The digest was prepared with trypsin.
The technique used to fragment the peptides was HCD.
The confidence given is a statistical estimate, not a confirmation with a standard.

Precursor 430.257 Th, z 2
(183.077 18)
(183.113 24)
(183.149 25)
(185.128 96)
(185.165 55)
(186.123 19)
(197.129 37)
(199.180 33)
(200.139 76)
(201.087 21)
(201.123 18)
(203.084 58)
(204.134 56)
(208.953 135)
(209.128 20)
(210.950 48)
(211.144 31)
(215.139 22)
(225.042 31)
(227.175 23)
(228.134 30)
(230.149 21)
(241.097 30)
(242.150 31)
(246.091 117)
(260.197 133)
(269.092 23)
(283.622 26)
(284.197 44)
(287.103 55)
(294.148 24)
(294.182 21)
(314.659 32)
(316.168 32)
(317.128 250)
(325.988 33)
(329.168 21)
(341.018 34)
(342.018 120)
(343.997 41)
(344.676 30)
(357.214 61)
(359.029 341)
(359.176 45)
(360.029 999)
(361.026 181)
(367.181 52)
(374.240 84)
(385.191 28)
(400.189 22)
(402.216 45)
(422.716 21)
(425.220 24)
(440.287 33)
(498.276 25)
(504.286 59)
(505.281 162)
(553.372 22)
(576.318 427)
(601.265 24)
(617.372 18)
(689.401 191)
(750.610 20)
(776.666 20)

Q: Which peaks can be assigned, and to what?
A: 260.197 -> y2, 374.240 -> y3, 505.281 -> y4, 576.318 -> y5, 689.401 -> y6, 284.197 -> b3, 357.214 -> y3-NH3, 316.168 -> int. IAM, 317.128 -> int. AMN, 359.176 -> int. MNI

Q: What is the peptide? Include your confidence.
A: GLIAMNIK
Reliability: confident, 99%

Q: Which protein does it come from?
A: succinate dehydrogenase (CT2042, Q8KAV9), residues 170 to 177.

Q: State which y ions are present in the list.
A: y2, y3, y4, y5 and y6.

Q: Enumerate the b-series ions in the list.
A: b3.